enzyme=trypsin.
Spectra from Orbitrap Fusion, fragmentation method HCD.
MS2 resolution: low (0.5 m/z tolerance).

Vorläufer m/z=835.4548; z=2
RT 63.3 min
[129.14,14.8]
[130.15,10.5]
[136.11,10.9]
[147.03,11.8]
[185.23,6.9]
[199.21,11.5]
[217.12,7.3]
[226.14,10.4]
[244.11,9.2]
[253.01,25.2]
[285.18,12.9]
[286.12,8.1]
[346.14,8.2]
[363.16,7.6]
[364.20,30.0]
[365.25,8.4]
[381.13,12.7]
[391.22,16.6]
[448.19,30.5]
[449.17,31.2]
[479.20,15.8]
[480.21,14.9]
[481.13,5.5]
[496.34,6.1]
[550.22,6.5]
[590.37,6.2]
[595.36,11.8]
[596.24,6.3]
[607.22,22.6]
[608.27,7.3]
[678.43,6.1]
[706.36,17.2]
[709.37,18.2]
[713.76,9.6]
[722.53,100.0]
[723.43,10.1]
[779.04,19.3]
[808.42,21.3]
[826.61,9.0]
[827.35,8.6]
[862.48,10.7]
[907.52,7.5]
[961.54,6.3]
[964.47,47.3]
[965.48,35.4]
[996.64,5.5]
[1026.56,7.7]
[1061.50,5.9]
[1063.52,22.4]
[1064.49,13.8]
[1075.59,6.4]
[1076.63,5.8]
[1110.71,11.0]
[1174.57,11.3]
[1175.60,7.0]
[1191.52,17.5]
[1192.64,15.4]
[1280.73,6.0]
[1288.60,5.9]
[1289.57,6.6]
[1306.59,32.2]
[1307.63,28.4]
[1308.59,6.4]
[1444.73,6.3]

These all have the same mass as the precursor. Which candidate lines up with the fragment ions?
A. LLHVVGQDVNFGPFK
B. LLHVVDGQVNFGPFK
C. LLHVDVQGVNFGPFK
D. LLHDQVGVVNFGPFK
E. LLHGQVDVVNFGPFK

Candidate D, LLHDQVGVVNFGPFK.

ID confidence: 0.98
Marked peaks:
m/z 129.14: y(1)-H2O
m/z 147.03: y(1)
m/z 199.21: a(2)
m/z 346.14: b(3)-H2O
m/z 364.20: b(3)
m/z 365.25: b(3) M+1
m/z 391.22: y(3)
m/z 448.19: y(4)
m/z 479.20: b(4)
m/z 590.37: b(5)-NH3
m/z 595.36: y(5)
m/z 607.22: b(5)
m/z 608.27: b(5) M+1
m/z 678.43: a(6)
m/z 706.36: b(6)
m/z 709.37: y(6)
m/z 722.53: y(13)++
m/z 779.04: y(14)++
m/z 808.42: y(7)
m/z 826.61: p-H2O++
m/z 827.35: p-NH3++
m/z 862.48: b(8)
m/z 907.52: y(8)
m/z 961.54: b(9)
m/z 964.47: y(9)
m/z 965.48: y(9) M+1
m/z 1063.52: y(10)
m/z 1064.49: y(10) M+1
m/z 1075.59: b(10)
m/z 1174.57: y(11)-NH3
m/z 1175.60: y(11)-NH3 M+1
m/z 1191.52: y(11)
m/z 1192.64: y(11) M+1
m/z 1288.60: y(12)-H2O
m/z 1289.57: y(12)-NH3
m/z 1306.59: y(12)
m/z 1307.63: y(12) M+1